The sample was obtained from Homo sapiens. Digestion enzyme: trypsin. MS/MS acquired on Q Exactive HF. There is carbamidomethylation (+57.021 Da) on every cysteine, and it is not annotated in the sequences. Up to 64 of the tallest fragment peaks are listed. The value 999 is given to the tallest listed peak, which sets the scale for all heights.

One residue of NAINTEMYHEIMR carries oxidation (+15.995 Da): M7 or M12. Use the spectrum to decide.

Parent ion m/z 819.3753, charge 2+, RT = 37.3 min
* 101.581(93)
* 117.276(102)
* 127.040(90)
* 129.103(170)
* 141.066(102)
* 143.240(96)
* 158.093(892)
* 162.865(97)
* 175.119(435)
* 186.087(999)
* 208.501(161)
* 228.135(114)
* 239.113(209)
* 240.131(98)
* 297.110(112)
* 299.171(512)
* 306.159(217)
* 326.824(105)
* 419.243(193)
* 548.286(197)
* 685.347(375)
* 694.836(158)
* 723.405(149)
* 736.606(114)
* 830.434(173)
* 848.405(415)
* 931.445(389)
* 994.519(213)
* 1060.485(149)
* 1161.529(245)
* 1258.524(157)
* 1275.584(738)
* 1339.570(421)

The modification lies on M7, hence NAINTEM(ox)YHEIMR. y2 at 306.159, y5 at 685.347 and y6 at 848.405 can be explained by M7 but not by M12.

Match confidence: 99%
Assigned peaks:
a2: 158.093
y1: 175.119
b2: 186.087
int(IN): 228.135
b3: 299.171
y2: 306.159
y3: 419.243
y4: 548.286
y5: 685.347
y6: 848.405
y7-CH4SO: 931.445
y8-CH4SO: 1060.485
y9-CH4SO: 1161.529
y10-CH4SO: 1275.584
y10: 1339.570